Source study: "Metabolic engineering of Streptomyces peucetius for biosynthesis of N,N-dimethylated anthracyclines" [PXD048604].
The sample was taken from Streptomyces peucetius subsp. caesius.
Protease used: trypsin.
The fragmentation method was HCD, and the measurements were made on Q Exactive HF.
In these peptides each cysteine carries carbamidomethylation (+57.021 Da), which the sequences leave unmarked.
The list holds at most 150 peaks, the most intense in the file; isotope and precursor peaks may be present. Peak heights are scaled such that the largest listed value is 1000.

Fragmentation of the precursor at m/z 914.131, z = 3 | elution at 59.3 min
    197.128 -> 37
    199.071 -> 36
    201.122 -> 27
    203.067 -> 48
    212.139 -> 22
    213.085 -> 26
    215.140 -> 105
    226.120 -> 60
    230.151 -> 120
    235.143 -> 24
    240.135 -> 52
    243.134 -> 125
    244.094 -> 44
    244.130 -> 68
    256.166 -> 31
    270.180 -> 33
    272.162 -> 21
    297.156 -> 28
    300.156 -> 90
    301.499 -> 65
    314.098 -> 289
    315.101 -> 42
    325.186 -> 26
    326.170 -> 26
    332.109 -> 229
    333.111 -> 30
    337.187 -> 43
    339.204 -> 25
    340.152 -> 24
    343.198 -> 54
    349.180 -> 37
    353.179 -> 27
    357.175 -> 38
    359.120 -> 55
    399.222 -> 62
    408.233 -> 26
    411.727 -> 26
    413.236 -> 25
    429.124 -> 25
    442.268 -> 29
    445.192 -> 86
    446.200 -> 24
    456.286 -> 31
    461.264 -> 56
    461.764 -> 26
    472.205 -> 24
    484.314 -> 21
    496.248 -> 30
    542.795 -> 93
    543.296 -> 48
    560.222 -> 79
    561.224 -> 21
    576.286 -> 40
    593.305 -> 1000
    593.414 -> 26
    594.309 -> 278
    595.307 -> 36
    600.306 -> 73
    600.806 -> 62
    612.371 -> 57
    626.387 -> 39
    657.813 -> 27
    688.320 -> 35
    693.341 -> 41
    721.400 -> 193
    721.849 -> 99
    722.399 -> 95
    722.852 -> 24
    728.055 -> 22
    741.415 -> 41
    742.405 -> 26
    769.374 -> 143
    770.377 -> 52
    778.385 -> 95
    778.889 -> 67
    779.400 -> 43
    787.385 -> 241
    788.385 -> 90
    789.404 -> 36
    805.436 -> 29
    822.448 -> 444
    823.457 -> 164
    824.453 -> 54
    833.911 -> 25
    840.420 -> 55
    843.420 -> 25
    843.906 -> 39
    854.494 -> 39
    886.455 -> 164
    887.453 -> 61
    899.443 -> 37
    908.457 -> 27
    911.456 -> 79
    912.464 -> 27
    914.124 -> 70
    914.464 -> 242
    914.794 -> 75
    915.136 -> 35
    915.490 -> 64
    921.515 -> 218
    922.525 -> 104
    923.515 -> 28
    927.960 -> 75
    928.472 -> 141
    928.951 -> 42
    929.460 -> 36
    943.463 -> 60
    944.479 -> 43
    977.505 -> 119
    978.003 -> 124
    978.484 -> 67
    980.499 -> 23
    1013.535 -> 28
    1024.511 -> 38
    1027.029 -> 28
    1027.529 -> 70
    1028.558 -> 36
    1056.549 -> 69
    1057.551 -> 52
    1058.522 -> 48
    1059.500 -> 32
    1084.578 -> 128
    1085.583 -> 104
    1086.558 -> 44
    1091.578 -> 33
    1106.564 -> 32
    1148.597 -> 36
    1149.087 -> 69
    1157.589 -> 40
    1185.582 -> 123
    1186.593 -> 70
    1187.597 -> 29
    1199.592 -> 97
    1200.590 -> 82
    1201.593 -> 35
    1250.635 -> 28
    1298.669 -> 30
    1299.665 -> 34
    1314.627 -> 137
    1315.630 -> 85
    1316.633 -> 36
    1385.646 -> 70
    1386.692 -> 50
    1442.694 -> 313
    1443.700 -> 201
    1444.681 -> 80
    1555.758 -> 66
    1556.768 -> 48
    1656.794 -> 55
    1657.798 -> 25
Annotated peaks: y3 = 349.18, y4 = 496.25, y5 = 593.31, y5^2 = 297.16, y6 = 721.40, y7 = 822.45, y7^2 = 411.73, y8 = 921.52, y8^2 = 461.26, y9 = 1084.58, y9^2 = 542.80, y10 = 1199.59, y10^2 = 600.31, y11 = 1314.63, y11^2 = 657.81, y12 = 1385.65, y12^2 = 693.34, y13 = 1442.69, y13^2 = 721.85, y14 = 1555.76, y14^2 = 778.39, y16^2 = 899.44, y17^2 = 927.96, y18^2 = 977.51, y19^2 = 1027.03, y21^2 = 1148.60, b2 = 203.07, b3 = 332.11, b4 = 445.19, b5 = 560.22, b6 = 688.32, b7 = 787.39, b8 = 886.46, b9 = 943.46, b10 = 1056.55, b11 = 1185.58, b12 = 1298.67, b16 = 1656.79, y5-17 = 576.29, y7-17 = 805.44, y15-18^2 = 833.91, b3-18 = 314.10, b7-18 = 769.37, a10 = 1028.56, prec-17^3 = 908.46, prec^3 = 914.12, VT internal = 201.12, TK-18 internal = 212.14, EI-28 internal = 215.14, TK internal = 230.15, EI internal = 243.13, GAD internal = 244.09, DK internal = 244.13, VVG internal = 256.17, VGL internal = 270.18, GLE internal = 300.16, DKV internal = 343.20, IGAD internal = 357.18, GADD internal = 359.12, VGLE internal = 399.22, DKVV internal = 442.27, b3-18 iso1 = 315.10, b3 iso1 = 333.11, b4 iso1 = 446.20, y8^2 iso1 = 461.76, y9^2 iso1 = 543.30, b5 iso1 = 561.22, y5 iso1 = 594.31, y5 iso2 = 595.31, y10^2 iso1 = 600.81, y6 iso1 = 722.40, b7-18 iso1 = 770.38, y14^2 iso1 = 778.89, b7 iso1 = 788.39, y7 iso1 = 823.46, y7 iso2 = 824.45, b8 iso1 = 887.45, y8 iso1 = 922.53, y18^2 iso1 = 978.00, b10 iso1 = 1057.55, y9 iso1 = 1085.58, b11 iso1 = 1186.59, b11 iso2 = 1187.60, y10 iso1 = 1200.59, y10 iso2 = 1201.59, b12 iso1 = 1299.67, y11 iso1 = 1315.63, y11 iso2 = 1316.63, y13 iso1 = 1443.70, y14 iso1 = 1556.77, b16 iso1 = 1657.80
Match: DSEIDKVVGLEIGADDYVTKPFSSR, probability 0.99
Matched intensity: 77%
Cleavages seen: 21 of 24
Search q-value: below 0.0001
Taxon: Streptomyces peucetius